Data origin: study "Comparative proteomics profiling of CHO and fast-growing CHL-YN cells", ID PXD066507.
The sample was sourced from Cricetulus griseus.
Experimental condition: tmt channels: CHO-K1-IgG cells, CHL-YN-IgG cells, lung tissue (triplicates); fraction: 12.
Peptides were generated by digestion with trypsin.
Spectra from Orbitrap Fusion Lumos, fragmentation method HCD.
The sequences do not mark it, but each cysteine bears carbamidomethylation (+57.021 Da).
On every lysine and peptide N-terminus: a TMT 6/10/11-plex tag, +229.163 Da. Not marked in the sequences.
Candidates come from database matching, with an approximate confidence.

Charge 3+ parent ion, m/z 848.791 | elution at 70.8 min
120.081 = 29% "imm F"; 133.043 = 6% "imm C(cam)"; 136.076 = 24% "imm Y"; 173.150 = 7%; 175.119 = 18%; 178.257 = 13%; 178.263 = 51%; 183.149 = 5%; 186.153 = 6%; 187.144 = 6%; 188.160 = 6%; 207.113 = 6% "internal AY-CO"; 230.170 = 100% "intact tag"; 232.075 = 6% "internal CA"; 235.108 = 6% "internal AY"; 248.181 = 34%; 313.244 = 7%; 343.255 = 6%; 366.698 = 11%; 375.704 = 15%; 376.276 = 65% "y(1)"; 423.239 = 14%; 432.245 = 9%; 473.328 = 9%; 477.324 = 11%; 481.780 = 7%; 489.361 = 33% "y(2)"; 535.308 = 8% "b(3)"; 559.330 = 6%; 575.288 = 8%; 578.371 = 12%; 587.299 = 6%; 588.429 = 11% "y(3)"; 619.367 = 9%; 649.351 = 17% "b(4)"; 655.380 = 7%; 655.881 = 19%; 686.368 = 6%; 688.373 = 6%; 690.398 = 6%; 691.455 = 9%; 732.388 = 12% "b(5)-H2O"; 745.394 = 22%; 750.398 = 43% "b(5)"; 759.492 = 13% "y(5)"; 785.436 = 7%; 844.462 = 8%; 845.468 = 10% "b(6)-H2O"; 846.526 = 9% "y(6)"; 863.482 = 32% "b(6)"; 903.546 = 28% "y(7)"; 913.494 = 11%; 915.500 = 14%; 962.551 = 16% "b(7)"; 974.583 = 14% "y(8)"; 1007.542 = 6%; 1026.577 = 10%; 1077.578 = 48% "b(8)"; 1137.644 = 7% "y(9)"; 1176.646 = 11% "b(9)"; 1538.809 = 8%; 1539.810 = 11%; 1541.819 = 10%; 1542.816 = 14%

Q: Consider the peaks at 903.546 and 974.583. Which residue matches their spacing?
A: Measured gap 71.037 versus residue mass 71.037: a match to alanine (A).

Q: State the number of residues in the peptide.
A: A total of 20 residues.

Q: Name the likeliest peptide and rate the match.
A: SFANTLVDVCAYAGSGNVLK
Estimated confidence: 0.99

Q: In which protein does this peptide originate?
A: 26S proteasome non-ATPase regulatory subunit 2 (Psmd2, A0A061IBI6), residues 589 to 608; the same sequence is also encoded elsewhere (other genes: 1).

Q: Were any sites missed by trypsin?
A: Zero.

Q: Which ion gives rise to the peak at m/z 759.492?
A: m/z 759.492 is assigned as y(5), that is, the last 5 residues (GNVLK), charge 1+.